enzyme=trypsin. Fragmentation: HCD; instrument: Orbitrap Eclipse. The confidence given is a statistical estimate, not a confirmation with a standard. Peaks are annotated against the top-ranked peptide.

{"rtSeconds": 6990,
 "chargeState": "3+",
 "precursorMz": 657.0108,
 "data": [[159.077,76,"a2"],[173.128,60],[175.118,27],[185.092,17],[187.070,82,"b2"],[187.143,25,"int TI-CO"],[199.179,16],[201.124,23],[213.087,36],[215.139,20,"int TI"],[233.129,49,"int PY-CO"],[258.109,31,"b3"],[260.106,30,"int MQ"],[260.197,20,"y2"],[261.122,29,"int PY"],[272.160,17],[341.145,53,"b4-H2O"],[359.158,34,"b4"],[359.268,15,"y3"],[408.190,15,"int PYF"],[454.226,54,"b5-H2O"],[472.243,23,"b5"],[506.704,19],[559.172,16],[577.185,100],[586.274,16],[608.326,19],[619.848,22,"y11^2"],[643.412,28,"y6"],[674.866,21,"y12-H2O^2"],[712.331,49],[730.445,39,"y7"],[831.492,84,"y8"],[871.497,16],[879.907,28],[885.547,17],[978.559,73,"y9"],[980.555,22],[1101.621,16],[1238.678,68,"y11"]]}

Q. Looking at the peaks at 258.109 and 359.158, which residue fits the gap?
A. The interval measures 101.049 and matches threonine (T), residue mass 101.048.

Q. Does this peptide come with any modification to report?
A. None to report.

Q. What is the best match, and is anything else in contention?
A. DAATIMQPYFTSNGLVIK - 90%

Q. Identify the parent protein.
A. Cytoplasmic dynein 1 heavy chain 1 (Dync1h1, A0A8C2QIZ6), residues 2422 to 2439; number of other genes with the same peptide: 1.

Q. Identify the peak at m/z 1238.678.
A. m/z 1238.678 is y11: the last 11 residues (PYFTSNGLVIK), charge 1+.

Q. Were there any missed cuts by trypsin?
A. Missed sites: 0.

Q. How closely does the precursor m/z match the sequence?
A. Compared with the calculated m/z (657.0082), the error amounts to +4.0 ppm.